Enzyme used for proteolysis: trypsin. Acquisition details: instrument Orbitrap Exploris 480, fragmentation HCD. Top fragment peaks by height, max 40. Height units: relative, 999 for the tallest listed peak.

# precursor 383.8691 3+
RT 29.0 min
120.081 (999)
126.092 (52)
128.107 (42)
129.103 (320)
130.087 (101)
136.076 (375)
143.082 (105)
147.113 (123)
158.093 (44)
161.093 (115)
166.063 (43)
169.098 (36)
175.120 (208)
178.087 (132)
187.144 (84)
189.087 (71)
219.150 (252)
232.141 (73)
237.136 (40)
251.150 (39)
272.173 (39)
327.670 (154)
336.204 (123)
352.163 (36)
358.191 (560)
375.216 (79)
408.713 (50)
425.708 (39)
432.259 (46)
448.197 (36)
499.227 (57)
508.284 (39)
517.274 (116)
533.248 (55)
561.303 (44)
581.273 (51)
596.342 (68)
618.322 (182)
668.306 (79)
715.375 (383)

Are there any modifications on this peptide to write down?
No, none to report.

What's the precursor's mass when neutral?
1148.585 Da, where the mass equals 3 times (m/z − 1.00728).

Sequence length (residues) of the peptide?
The peptide is 10 residues long.

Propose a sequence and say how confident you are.
FVSTPGEKER
P(correct): 99%
Other possibilities: none

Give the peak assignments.
F immonium 120.08, y1-NH3+ 158.09, int. ST-CO 161.09, y1+ 175.12, int. ST 189.09, a2+ 219.15, y6++ 358.19, y7++ 408.71, y3+ 432.26, y4+ 561.30, y5+ 618.32, y6+ 715.38

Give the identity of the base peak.
The ion observed at m/z 120.081 is F immonium. It represents the immonium ion of phenylalanine.

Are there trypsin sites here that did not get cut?
No cut occurred after K8, so the count is 1.